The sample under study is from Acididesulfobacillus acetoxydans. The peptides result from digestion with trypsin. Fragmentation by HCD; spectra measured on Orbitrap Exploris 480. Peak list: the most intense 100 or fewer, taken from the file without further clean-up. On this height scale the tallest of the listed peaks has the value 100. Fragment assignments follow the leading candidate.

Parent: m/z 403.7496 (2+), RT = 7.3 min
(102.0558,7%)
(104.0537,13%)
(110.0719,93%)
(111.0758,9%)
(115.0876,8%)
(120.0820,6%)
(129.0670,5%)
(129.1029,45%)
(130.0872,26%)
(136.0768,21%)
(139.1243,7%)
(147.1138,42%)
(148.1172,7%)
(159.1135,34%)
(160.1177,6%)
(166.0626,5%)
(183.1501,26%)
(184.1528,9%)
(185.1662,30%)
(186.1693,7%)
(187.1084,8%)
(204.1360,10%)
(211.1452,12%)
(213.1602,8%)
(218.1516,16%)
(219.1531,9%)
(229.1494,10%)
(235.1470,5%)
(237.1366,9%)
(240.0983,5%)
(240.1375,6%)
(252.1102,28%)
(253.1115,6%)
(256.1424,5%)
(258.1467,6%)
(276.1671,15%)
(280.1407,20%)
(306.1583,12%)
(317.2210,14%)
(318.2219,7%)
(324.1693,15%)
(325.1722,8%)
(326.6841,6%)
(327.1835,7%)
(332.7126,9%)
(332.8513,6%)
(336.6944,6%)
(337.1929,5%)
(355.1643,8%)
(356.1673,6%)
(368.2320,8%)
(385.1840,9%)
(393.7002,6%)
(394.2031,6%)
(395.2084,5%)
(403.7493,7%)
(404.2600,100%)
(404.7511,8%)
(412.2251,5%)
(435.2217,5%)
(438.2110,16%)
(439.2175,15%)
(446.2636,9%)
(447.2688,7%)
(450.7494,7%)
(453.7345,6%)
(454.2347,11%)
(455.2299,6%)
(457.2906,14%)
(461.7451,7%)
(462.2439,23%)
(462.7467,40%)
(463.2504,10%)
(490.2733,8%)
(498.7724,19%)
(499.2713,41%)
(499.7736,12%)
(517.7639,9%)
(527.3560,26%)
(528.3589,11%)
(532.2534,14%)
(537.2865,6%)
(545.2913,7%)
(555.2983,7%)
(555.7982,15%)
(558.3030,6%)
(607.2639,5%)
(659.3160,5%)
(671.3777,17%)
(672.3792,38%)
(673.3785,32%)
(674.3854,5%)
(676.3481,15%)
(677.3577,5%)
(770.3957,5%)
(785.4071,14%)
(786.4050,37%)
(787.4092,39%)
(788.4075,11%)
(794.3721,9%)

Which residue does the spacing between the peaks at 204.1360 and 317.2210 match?
Taking the difference yields 113.0850, in agreement with leucine or isoleucine (L/I), residue mass 113.0841.

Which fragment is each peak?
mz,ion
110.07,Imm-H
111.08,Imm-H iso1
115.09,a_2
129.10,y_1-H2O
130.09,y_1-NH3
147.11,y_1
148.12,y_1 iso1
187.11,y_2-NH3
204.14,y_2
280.14,b_3
306.16,int. AHP
317.22,y_3
318.22,y_3 iso1
332.71,y_6^2
368.23,y_7^2
403.75,prec^2
490.27,b_5
527.36,y_5
528.36,y_5 iso1

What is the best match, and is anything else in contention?
AAHPLIGK
P(correct): 0.98

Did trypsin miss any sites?
Zero.

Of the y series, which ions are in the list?
y1, y2, y3, y5, y6 and y7.